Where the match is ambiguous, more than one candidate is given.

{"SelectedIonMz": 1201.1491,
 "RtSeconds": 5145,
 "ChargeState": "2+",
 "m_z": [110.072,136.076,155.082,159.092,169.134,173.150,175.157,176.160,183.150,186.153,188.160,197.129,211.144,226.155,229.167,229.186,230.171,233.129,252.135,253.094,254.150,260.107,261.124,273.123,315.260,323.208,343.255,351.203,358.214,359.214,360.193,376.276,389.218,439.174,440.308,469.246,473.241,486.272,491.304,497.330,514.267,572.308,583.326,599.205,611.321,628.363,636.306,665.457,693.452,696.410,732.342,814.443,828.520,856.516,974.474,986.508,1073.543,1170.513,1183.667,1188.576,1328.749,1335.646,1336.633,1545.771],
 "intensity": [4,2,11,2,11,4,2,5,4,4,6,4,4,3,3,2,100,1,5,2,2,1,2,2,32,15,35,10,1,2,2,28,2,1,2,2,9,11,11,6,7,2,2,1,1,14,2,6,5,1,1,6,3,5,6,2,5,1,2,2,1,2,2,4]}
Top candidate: [TMT6plex]-LPGPVYPIFDVC[Carbamidomethyl]WHDK[TMT6plex] (0.99)
Intensity explained: 74%; Bond coverage: 13 of 15; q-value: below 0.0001; Neutral mass: 2400.284 Da
Fragment assignments: 230.171 = intact tag | 343.255 = b1 | 315.260 = a1 | 376.276 = y1 | 628.363 = y3 | 491.304 = y2 | 351.203 = PGPV internal | 473.241 = PIFD internal | 514.267 = PGPVY internal | 814.443 = y4 | 665.457 = a5 | 497.330 = b3 | 974.474 = y5 | 693.452 = b5 | 252.135 = PGP internal | 1073.543 = y6 | 856.516 = b6 | 1545.771 = y10 | 110.072 = H immonium | 828.520 = a6 | 1335.646 = y8 | 254.150 = GPV internal | 572.308 = PIFDV internal | 136.076 = Y immonium | 440.308 = b2 | 360.193 = PVY internal | 1188.576 = y7 | 159.092 = W immonium | 611.321 = PGPVYP internal | 599.205 = C[Carbamidomethyl]WHD internal | 732.342 = PIFDVC[Carbamidomethyl] internal | 358.214 = PIF internal | 439.174 = WHD internal | 1328.749 = b10

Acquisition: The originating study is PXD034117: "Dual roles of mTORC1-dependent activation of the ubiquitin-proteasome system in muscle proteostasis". The sample material stems from Mus musculus. The sample: material: skeletal muscle. Enzyme: trypsin. Mass spectrometer used: Q Exactive HF.